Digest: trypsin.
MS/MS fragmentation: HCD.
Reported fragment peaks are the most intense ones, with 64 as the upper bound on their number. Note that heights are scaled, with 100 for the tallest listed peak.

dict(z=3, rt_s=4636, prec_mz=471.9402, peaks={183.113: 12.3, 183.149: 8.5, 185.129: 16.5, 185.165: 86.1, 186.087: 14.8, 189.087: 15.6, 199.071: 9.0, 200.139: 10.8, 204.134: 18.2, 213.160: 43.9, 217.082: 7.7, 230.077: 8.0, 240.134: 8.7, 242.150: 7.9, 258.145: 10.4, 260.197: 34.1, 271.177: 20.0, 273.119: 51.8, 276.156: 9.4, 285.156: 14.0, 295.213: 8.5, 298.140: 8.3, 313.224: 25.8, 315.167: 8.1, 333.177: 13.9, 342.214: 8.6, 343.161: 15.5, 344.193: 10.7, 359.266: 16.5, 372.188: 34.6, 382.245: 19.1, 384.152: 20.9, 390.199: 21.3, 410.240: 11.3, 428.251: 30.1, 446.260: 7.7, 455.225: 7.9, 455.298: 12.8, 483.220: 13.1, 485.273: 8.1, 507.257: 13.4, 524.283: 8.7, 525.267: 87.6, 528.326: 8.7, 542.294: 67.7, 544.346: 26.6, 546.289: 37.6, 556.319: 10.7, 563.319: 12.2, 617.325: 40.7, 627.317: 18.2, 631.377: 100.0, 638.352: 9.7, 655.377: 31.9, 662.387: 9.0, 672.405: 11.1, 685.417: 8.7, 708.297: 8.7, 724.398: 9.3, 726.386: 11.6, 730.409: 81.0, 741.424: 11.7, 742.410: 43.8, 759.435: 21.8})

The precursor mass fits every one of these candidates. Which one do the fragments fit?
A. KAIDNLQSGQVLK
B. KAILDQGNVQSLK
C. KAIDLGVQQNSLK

A fits best.

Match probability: 99%
Annotation: 260.197: y2; 359.266: y3; 544.346: y5; 631.377: y6; 759.435: y7; 200.139: b2; 313.224: b3; 428.251: b4; 542.294: b5; 655.377: b6; 741.424: y7-H2O; 742.410: y7-NH3; 485.273: y9-NH3 2+; 183.113: b2-NH3; 295.213: b3-H2O; 410.240: b4-H2O; 524.283: b5-H2O; 525.267: b5-NH3; 638.352: b6-NH3; 185.129: int. AI; 186.087: int. GQ; 230.077: int. DN; 242.150: int. LQ; 273.119: int. QSG; 285.156: int. GQV; 343.161: int. IDN; 372.188: int. SGQV
Probably mixed in: VILAGVGEGK, 2+, precursor 471.78. Ions: 204.134: y2; 213.160: b2; 333.177: y3; 390.199: y4; 546.289: y6; 617.325: y7; 730.409: y8